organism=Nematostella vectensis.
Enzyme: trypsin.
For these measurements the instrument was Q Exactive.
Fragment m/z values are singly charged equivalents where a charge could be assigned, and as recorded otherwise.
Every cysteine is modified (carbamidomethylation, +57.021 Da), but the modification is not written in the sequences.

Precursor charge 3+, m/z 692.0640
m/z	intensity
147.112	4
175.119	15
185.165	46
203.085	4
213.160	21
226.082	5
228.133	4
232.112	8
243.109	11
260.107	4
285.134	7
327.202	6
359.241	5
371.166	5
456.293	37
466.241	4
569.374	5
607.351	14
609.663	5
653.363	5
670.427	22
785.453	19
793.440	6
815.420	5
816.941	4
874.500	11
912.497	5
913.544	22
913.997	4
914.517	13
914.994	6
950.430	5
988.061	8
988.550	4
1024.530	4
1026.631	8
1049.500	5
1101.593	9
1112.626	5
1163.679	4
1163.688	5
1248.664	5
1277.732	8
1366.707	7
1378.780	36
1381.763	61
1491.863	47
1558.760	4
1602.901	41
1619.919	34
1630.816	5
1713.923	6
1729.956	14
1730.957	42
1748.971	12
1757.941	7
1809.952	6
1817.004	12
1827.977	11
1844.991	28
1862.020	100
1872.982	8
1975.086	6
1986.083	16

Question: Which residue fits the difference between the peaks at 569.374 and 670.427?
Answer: Gap 101.053: threonine (T), residue mass 101.048.

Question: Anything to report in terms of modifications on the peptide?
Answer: The answer is no.

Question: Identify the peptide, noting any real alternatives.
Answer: VLNQQLTNHIKDTLPALR (prob. 99%)

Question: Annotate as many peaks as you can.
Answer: y16 (1862.020), y13 (1491.863), a2 (185.165), y15-NH3 (1730.957), y14-NH3 (1602.901), y4 (456.293), y12 (1378.780), y14 (1619.919), y16-NH3 (1844.991), y8 (913.544), y6 (670.427), b2 (213.160), y7 (785.453), y1 (175.119), y15-H2O (1729.956), y15(2+) (874.500), int. NQ (243.109), y11 (1277.732), y17(2+) (988.061), y9 (1026.631), b3 (327.202), y17 (1975.086), y10 (1163.688), y5 (569.374), int. NQQ (371.166), y3 (359.241), int. LN (228.133), int. LTNH (466.241)

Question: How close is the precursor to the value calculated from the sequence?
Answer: The deviation from the calculated m/z of 692.0638 is +0.3 ppm.

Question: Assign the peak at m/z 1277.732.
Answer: The peak at m/z 1277.732 belongs to y11, i.e. the last 11 residues (NHIKDTLPALR), charge 1+.